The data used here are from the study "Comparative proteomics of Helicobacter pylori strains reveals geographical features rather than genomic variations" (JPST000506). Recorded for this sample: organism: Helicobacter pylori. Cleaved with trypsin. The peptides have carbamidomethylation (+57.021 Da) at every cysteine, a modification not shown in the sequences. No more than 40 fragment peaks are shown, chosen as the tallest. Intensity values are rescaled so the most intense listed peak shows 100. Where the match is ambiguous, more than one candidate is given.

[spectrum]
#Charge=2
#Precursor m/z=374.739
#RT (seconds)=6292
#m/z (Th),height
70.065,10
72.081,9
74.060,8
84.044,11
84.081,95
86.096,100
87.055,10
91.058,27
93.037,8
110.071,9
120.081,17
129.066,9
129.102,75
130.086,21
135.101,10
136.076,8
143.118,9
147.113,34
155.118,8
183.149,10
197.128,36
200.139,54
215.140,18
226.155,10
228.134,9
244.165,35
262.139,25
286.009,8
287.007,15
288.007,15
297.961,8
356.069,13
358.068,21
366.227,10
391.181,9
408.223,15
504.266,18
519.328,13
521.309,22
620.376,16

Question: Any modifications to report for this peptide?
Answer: No modifications to list.

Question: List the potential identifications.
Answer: KVIGGFK
Reliability: 95%

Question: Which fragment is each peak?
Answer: 86.096 -> L/I immonium, 84.081 -> K-NH3 immonium, 129.102 -> y1-H2O, 147.113 -> y1, 521.309 -> y5, 130.086 -> y1-NH3, 120.081 -> F immonium, 620.376 -> y6, 408.223 -> y4, 366.227 -> precursor-NH3++, 72.081 -> V immonium, 228.134 -> internal-IGG

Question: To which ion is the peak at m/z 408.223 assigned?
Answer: Ion: y4. m/z: 408.223. Corresponds to the last 4 residues (GGFK), charge 1+.

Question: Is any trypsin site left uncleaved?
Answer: No cut occurred after K1, so the count is 1.